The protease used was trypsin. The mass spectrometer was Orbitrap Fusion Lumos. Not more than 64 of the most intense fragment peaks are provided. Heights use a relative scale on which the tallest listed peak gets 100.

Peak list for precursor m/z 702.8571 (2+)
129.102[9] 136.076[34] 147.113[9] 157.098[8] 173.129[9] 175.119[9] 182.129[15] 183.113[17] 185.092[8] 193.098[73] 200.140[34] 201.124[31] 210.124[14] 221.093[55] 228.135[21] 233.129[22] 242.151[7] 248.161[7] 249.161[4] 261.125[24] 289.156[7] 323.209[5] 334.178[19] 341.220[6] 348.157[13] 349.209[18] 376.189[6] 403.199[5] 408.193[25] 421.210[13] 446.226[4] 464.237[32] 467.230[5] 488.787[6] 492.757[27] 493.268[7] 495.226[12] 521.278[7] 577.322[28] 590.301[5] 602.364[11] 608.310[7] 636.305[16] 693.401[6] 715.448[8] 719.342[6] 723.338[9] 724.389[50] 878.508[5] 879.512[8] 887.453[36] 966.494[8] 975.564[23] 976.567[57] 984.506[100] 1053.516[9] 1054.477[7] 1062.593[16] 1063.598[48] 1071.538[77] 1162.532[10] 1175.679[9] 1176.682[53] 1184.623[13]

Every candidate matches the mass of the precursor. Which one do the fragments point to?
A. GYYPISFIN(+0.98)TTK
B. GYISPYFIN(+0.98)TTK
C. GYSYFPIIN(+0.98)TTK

(B)

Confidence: 99%
Ions assigned: 984.506: y8 | 1071.538: y9 | 193.098: a2 | 221.093: b2 | 724.389: y6 | 887.453: y7 | 136.076: imm Y | 464.237: y4 | 201.124: int IS | 577.322: y5 | 492.757: y8^2 | 408.193: int PYF | 261.125: int PY | 233.129: int PY-CO | 334.178: b3 | 349.209: y3 | 183.113: int IS-H2O | 636.305: int PYFIN(+0.98) | 348.157: int SPY | 421.210: b4 | 1184.623: y10 | 495.226: int SPYF | 173.129: int IS-CO | 129.102: y1-H2O | 147.113: y1 | 966.494: y8-H2O | 157.098: int SP-CO | 185.092: int SP | 521.278: int PYFI | 248.161: y2 | 376.189: int FIN(+0.98) | 403.199: b4-H2O | 446.226: y4-H2O